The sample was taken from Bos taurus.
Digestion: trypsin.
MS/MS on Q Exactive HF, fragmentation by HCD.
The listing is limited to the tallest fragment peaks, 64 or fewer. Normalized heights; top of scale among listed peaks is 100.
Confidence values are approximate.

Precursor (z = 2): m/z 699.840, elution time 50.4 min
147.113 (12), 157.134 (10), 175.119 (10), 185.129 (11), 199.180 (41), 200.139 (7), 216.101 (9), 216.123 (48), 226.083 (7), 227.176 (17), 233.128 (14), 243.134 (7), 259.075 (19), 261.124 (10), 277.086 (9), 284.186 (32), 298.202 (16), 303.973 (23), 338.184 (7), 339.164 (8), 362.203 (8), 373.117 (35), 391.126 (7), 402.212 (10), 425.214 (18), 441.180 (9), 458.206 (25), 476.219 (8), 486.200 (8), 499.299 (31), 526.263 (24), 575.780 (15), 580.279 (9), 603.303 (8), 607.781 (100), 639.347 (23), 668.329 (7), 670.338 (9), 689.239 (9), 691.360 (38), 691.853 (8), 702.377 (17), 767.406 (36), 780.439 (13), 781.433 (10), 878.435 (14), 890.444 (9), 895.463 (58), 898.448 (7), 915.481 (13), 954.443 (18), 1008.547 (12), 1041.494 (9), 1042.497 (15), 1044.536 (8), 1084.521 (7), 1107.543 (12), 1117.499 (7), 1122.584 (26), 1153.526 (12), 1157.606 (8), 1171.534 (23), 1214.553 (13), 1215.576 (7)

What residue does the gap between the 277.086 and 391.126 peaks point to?
The gap comes to 114.040. The residue that fits is asparagine (N), residue mass 114.043.

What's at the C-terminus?
Arginine, written R.

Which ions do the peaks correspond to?
175.119 [y1 +R], 338.184 [y2 +Y], 425.214 [y3 +S], 526.263 [y4 +T], 639.347 [y5 +L], 767.406 [y6 +Q], 895.463 [y7 +Q], 1008.547 [y8 +I], 1122.584 [y9 +N], 277.086 [b2 +EM[+15.9949]], 391.126 [b3 +N], 878.435 [y7-17], 259.075 [b2-18], 373.117 [b3-18], 486.200 [b4-18]

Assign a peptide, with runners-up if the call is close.
EM[+15.9949]NIQQLTSYR (0.99)

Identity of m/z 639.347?
For m/z 639.347, the assignment is y5: the last 5 residues (LTSYR), charge 1+.

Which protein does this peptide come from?
Calretinin (CALB2, Q3ZBY3), residues 234 to 244.

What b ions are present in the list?
b2 and b3.

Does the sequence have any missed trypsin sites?
Zero missed sites.